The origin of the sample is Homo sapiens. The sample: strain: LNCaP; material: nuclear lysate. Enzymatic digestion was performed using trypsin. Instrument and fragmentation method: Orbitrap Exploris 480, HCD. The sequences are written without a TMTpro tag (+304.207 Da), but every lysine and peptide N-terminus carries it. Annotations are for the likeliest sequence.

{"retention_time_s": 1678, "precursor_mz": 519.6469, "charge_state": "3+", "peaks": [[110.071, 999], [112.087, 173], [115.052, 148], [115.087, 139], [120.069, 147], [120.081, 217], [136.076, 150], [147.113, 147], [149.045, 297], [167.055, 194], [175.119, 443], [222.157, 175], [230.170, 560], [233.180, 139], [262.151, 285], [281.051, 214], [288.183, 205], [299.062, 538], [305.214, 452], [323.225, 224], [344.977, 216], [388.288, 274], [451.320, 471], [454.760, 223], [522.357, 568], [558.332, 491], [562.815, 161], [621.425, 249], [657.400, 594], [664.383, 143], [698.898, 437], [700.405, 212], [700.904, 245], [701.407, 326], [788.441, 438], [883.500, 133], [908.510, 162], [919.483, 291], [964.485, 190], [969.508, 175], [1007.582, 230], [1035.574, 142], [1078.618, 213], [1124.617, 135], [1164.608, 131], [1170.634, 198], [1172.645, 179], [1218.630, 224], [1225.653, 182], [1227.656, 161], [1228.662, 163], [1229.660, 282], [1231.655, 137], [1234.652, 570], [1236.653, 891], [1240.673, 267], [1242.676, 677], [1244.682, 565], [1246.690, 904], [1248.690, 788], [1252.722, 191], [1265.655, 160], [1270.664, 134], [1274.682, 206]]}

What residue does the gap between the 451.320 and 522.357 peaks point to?
The difference is 71.037, which corresponds to alanine (A), residue mass 71.037.

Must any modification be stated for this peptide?
No reportable modification.

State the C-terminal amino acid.
Lysine, K.

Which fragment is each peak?
112.087 → imm R-NH3
288.183 → b2++
305.214 → whole tag
451.320 → y1
522.357 → y2
558.332 → b2-NH3
621.425 → y3
657.400 → b3-NH3
788.441 → b4-NH3
883.500 → y5
919.483 → b5-NH3
1007.582 → a6
1035.574 → b6

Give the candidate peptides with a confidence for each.
NRVMMVAK
P(correct): 0.99